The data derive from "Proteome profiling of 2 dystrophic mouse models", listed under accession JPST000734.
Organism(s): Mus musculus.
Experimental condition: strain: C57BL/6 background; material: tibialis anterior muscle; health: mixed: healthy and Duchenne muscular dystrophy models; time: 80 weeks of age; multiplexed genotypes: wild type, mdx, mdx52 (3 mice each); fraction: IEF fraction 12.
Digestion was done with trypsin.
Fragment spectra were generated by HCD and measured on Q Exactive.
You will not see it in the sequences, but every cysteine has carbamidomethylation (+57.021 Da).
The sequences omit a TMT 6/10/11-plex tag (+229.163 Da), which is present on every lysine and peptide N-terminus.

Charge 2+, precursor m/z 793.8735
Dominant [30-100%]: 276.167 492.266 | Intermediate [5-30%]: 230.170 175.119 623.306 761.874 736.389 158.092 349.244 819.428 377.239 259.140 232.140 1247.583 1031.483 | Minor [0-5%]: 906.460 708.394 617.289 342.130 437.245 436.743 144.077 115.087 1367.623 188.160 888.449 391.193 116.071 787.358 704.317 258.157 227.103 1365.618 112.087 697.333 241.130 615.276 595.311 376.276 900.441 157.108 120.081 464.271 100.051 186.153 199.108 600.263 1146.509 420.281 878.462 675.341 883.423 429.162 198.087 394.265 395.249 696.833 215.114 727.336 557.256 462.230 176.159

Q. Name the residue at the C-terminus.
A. The residue is arginine (R).

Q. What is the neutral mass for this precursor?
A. That works out to 1585.732 Da: (m/z − 1.00728) × 2.

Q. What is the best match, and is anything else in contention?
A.
1. FDMLM[Oxidation]SPEDTR | high

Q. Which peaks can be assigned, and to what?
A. 175.12 is y1, 276.17 is y2, 391.19 is y3, 617.29 is y5, 704.32 is y6, 377.24 is b1, 492.27 is b2, 623.31 is b3, 736.39 is b4, 883.42 is b5, 157.11 is y1-H2O, 158.09 is y1-NH3, 258.16 is y2-H2O, 259.14 is y2-NH3, 600.26 is y5-NH3, 787.36 is y7-CH4SO, 900.44 is y8-CH4SO, 1031.48 is y9-CH4SO, 1146.51 is y10-CH4SO, 819.43 is b5-CH4SO, 906.46 is b6-CH4SO, 1247.58 is b9-CH4SO, 349.24 is a1, 464.27 is a2, 595.31 is a3, 708.39 is a4, 761.87 is parent-CH4SO^2, 199.11 is PE-CO internal, 227.10 is PE internal, 342.13 is PED internal, 429.16 is SPED internal, 112.09 is R-NH3 immonium, 120.08 is F immonium, 230.17 is tag ion

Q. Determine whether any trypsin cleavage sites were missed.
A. The peptide contains none.

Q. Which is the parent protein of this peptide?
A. Leucine-rich repeat-containing protein 20 (Lrrc20, Q8CI70), residues 170 to 180.